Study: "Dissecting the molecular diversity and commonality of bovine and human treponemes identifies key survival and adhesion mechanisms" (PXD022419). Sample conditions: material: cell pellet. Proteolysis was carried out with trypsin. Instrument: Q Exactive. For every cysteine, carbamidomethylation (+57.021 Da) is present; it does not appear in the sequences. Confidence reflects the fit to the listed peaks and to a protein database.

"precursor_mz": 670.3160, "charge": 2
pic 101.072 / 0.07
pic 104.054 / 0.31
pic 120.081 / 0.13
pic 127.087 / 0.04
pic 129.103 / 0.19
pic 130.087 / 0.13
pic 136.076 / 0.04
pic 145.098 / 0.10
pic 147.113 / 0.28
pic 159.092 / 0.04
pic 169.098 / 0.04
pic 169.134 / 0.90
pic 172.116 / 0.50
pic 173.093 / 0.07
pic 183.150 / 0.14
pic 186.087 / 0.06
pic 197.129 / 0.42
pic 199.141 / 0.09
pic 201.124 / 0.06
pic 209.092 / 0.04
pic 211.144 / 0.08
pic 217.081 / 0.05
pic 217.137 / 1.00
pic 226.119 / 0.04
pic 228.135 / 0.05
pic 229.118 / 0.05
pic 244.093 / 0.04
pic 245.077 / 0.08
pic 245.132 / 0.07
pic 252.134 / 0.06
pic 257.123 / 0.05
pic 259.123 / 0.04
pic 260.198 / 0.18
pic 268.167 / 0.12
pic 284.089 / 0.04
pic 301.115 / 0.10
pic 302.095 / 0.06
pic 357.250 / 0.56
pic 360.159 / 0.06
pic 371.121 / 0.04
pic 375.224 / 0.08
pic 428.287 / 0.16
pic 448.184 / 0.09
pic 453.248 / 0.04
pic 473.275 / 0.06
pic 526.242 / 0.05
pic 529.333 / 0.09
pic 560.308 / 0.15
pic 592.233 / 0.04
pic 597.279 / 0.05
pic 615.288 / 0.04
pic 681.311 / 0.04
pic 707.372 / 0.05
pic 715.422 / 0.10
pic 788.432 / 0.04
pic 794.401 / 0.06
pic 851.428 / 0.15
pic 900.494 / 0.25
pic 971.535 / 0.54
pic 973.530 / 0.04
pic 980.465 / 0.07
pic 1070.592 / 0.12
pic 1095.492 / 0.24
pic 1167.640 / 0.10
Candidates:
  MIDEGSFGQDIK [99%]
Modified residues: none | Molecular formula: C57H90N14O21S | Precursor mass error: +3.6 ppm | Intensity explained: 38% | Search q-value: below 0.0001 | Protein match: Flagellar biosynthesis protein FlhA (flhA, A0AA87TEL3) | Stretches of unproven order: M1-I2, G8-Q9
Marked peaks: 147.113 y1; 260.198 y2; 375.224 y3; 560.308 y5; 707.372 y6; 794.401 y7; 851.428 y8; 980.465 y9; 1095.492 y10; 245.132 b2; 360.159 b3; 129.103 y1-H2O; 130.087 y1-NH3; 217.137 a2; 301.115 int GQD; 448.184 int FGQD; 101.072 imm. Q; 104.054 imm. M; 120.081 imm. F